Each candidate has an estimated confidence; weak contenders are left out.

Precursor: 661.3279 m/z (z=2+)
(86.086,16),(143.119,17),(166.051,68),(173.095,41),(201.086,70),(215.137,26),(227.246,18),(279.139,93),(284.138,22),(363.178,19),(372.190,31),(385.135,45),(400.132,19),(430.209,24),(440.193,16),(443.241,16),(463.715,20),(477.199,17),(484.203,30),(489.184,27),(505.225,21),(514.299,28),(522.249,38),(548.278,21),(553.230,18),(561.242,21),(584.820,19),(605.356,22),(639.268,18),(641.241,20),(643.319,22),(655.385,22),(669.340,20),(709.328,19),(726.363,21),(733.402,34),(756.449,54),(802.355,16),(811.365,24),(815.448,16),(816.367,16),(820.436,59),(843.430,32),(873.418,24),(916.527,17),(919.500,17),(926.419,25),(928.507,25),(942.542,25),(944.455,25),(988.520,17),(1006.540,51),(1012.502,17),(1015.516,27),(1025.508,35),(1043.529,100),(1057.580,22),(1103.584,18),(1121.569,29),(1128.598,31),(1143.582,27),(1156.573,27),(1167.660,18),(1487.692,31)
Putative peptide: AEDSVSQRAVLM(ox)
Posterior probability: 99%
Modifications: oxidation on M12; Calculated mass: 1320.6344 Da; Error: +5.2 ppm; Bonds covered: 10 of 11; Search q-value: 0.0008; Organism: Homo sapiens; Measured neutral mass: 1320.641 Da; Residues the ladder does not order: A1-E2
Interpreted peaks:
- 166.051: y1
- 173.095: a2
- 201.086: b2
- 279.139: y2
- 385.135: b4-18
- 443.241: internal SQRA
- 463.715: b9-18^2+
- 484.203: b5-18
- 522.249: b10^2+
- 605.356: y5
- 733.402: y6
- 820.436: y7
- 873.418: b8
- 919.500: y8
- 926.419: b9-18
- 942.542: y9-64
- 944.455: b9
- 988.520: y9-18
- 1006.540: y9
- 1015.516: a10
- 1025.508: b10-18
- 1043.529: b10
- 1121.569: y10
- 1128.598: a11
- 1156.573: b11

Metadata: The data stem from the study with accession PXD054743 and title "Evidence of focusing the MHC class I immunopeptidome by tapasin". Sample species: Homo sapiens. The sample: strain: LCL 721.220; material: B-lymphoblast cell line; genotype: HLA-B*44:05 with tapasin; extract: MHC class I immunoaffinity purified peptides, acid eluted; fraction: 4. Protease treatment was omitted before the peptides were measured. Mass spectrometer: TripleTOF 5600.